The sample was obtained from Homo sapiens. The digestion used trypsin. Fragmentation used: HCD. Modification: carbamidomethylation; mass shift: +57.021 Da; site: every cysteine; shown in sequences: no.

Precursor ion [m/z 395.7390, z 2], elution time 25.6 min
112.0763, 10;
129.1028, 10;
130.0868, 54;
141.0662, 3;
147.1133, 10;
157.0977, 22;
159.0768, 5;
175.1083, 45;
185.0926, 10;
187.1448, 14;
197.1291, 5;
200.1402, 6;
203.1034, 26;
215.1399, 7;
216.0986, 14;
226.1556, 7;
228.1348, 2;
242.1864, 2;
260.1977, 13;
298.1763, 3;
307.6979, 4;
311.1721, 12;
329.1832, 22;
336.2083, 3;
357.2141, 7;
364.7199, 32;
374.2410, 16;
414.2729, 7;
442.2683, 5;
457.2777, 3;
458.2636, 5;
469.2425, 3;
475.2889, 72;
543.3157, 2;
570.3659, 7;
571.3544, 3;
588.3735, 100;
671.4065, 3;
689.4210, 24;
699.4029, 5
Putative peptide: TTITNLK
Confidence: very high
Mods: none
Formula: C34H63N9O12
Calculated mass: 789.4596 Da
Bonds covered: 6 of 6
Source protein: Kinesin-like protein KIF16B (KIF16B, Q96L93)
Location: 33-39
Residues whose order the peaks leave open: none
Assigned peaks:
112.0763, 10 "unassigned";
129.1028, 10 "y1-18";
130.0868, 54 "y1-17";
141.0662, 3 "unassigned";
147.1133, 10 "y1";
157.0977, 22 "unassigned";
159.0768, 5 "unassigned";
175.1083, 45 "a2";
185.0926, 10 "b2-18";
187.1448, 14 "internal-TI-28";
197.1291, 5 "internal-TI-18";
200.1402, 6 "internal-NL-28";
203.1034, 26 "b2";
215.1399, 7 "internal-TI";
216.0986, 14 "internal-TN";
226.1556, 7 "unassigned";
228.1348, 2 "internal-NL";
242.1864, 2 "y2-18";
260.1977, 13 "y2";
298.1763, 3 "b3-18";
307.6979, 4 "unassigned";
311.1721, 12 "internal-ITN-18";
329.1832, 22 "internal-ITN";
336.2083, 3 "y6-18^2+";
357.2141, 7 "y3-17";
364.7199, 32 "unassigned";
374.2410, 16 "y3";
414.2729, 7 "unassigned";
442.2683, 5 "internal-ITNL";
457.2777, 3 "y4-18";
458.2636, 5 "y4-17";
469.2425, 3 "unassigned";
475.2889, 72 "y4";
543.3157, 2 "unassigned";
570.3659, 7 "y5-18";
571.3544, 3 "unassigned";
588.3735, 100 "y5";
671.4065, 3 "y6-18";
689.4210, 24 "y6";
699.4029, 5 "unassigned"